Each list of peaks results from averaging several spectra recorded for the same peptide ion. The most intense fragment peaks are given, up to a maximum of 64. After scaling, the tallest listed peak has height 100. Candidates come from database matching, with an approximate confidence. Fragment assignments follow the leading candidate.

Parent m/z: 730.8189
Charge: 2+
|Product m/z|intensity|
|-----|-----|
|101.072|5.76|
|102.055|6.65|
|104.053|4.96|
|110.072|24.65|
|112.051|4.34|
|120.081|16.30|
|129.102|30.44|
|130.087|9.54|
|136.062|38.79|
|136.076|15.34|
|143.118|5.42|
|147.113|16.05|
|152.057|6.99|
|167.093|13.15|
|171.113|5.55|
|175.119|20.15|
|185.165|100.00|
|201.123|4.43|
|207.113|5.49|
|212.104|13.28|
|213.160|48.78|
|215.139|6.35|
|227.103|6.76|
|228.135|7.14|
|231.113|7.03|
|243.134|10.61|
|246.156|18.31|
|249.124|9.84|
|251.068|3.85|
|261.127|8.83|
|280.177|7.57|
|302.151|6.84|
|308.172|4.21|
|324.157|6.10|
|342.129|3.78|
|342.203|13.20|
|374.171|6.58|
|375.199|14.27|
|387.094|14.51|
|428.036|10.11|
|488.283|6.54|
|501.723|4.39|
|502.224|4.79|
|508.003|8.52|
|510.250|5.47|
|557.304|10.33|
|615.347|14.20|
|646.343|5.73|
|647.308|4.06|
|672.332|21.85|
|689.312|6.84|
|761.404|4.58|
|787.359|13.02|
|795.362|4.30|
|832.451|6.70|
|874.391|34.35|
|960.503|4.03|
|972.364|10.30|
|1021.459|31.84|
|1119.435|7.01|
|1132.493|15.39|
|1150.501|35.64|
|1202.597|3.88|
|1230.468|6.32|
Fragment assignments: 175.119 (y1 +R) | 246.156 (y2 +A) | 375.199 (y3 +E) | 488.283 (y4 +I) | 972.364 (y8) | 1119.435 (y9 +F) | 213.160 (b2 +VI) | 342.203 (b3 +E) | 557.304 (y5-98) | 672.332 (y6-98) | 787.359 (y7-98) | 874.391 (y8-98) | 1021.459 (y9-98) | 1150.501 (y10-98) | 1230.468 (y10-18) | 185.165 (a2) | 215.139 (internal IE-28) | 243.134 (internal IE) | 102.055 (immonium E) | 120.081 (immonium F)
Sequence: VIEFSDDS(ph)IEAR
Assignment confidence: confident, 99%
Alternative assignments: none in contention
Modified residues: phosphorylation on S8 | Intensity explained: 52% | Taxon: Escherichia coli | Order not shown by the fragments: V1-I2, S5-S8

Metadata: Taxonomy: Escherichia coli. Frag. method: HCD.